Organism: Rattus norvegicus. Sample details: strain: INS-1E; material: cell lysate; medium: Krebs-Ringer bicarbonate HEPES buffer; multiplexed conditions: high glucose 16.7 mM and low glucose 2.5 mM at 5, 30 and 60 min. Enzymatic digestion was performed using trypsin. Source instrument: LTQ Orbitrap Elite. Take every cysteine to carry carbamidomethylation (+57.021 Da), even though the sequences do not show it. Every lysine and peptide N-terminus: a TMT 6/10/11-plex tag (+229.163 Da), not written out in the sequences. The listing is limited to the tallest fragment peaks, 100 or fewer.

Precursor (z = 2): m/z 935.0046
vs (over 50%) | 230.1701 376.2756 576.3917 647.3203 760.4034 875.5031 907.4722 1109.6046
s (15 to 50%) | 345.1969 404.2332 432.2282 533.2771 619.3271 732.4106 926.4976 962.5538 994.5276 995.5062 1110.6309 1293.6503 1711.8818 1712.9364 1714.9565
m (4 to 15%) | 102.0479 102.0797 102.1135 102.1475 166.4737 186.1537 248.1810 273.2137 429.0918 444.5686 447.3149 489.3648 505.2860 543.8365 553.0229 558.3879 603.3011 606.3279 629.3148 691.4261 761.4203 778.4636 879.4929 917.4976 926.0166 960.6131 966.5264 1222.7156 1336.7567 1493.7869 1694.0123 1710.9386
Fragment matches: y1 +K 376.2756; y2 +L 489.3648; y3 +S 576.3917; y6 +PSD 875.5031; y8 +FS 1109.6046; b1 +D 345.1969; b2 +S 432.2282; b3 +T 533.2771; b4 +N 647.3203; b5 +I 760.4034; b6 +F 907.4722; y5-NH3 761.4203; b4-H2O 629.3148; a2 404.2332; a3 505.2860; a4 619.3271; a5 732.4106; parent-NH3++ 926.4976; tag ion 230.1701
Possible identities: {"DSTNIFSPSDSLK": "99%"}
PTMs: only the fixed ones; Precursor mass error: +0.7 ppm; Intensity explained: 65%; Bonds covered: 10 of 12; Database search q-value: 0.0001; Neutral mass: 1867.995 Da